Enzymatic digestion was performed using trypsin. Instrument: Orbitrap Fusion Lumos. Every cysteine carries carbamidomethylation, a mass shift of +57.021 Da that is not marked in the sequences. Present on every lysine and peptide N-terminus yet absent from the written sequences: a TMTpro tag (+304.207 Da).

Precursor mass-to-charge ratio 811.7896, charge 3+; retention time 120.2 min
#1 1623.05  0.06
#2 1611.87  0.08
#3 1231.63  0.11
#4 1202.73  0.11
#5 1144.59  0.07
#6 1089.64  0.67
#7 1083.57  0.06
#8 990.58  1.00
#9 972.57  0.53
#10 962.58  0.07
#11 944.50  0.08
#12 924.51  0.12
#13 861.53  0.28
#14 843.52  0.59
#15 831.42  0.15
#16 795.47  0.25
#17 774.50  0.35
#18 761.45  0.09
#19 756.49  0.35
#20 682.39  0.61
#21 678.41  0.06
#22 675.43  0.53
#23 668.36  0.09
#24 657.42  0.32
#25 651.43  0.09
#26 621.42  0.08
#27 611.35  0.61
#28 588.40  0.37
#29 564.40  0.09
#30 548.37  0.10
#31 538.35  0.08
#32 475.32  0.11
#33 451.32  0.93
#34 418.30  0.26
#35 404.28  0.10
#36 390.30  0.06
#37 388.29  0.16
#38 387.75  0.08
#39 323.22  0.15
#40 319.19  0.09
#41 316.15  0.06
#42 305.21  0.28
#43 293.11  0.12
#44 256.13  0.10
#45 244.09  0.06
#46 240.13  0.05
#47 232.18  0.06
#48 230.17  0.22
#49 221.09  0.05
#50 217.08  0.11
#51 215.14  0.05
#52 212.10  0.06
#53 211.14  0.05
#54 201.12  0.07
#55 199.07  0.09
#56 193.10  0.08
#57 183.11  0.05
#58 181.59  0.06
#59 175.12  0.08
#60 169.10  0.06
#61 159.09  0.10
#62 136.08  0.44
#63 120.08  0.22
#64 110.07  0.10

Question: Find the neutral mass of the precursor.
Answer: Computed: 2432.347 Da. Method: (m/z − 1.00728) × 3.

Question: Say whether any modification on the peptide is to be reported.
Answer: No reportable modification.

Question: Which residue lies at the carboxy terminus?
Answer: Lysine (K)

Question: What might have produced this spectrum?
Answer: IGLSVSEVISGYEIACK (confident, 99%)

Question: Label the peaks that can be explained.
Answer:
mz,ion
990.58,b7
451.32,y1
1089.64,b8
611.35,y2
682.39,y3
843.52,b6-H2O
972.57,b7-H2O
675.43,b4
136.08,imm Y
588.40,b3
756.49,b5-H2O
774.50,b5
657.42,b4-H2O
305.21,whole tag
861.53,b6
418.30,b1
795.47,y4
293.11,int(YE)
924.51,y5
1202.73,b9
217.08,int(SE)
475.32,b2
1231.63,y8
199.07,int(SE-H2O)
193.10,int(GY-CO)
1144.59,y7
962.58,a7
201.12,int(LS)
390.30,a1
316.15,int(VSE)
221.09,int(GY)
183.11,int(LS-H2O)